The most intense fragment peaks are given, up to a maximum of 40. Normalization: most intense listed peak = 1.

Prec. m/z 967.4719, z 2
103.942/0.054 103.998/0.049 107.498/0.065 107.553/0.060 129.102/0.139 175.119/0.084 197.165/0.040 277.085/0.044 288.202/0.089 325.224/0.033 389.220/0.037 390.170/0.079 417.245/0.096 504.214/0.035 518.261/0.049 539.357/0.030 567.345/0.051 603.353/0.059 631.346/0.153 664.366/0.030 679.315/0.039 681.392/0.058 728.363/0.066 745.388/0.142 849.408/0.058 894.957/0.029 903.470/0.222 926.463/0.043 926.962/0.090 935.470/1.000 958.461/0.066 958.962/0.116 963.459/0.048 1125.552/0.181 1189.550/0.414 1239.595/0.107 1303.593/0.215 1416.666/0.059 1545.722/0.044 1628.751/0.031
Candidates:
* KIM(+15.99)EINPENGIM(+15.99)DELR | near certain
Mods: oxidation on M3 and oxidation on M12
Theoretical neutral mass: 1932.9285 Da
Precursor error: +0.4 ppm
Cleavages seen: 10 of 15
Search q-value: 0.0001
Precursor neutral mass: 1932.929 Da
Peak assignments: 175.119 y(1), 277.085 int M(+15.99)E, 288.202 y(2), 325.224 b(3)-CH4SO, 389.220 b(3), 390.170 int IM(+15.99)E, 417.245 y(3), 504.214 int M(+15.99)EIN, 518.261 b(4), 567.345 b(5)-CH4SO, 603.353 a(5), 631.346 b(5), 679.315 y(5), 681.392 b(6)-CH4SO, 728.363 b(6)-NH3, 745.388 b(6), 849.408 y(7), 935.470 parent-CH4SO++, 958.461 parent-H2O++, 958.962 parent-NH3++, 963.459 y(8), 1125.552 y(10)-CH4SO, 1189.550 y(10), 1239.595 y(11)-CH4SO, 1303.593 y(11), 1416.666 y(12), 1545.722 y(13), 1628.751 y(14)-CH4SO

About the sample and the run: The material is from Marchantia polymorpha. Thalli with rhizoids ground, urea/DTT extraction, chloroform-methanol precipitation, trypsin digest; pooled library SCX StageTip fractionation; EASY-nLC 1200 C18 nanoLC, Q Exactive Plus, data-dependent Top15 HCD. The proteins underwent trypsin digestion. Fragmentation was carried out by HCD, with Q Exactive Plus as the instrument.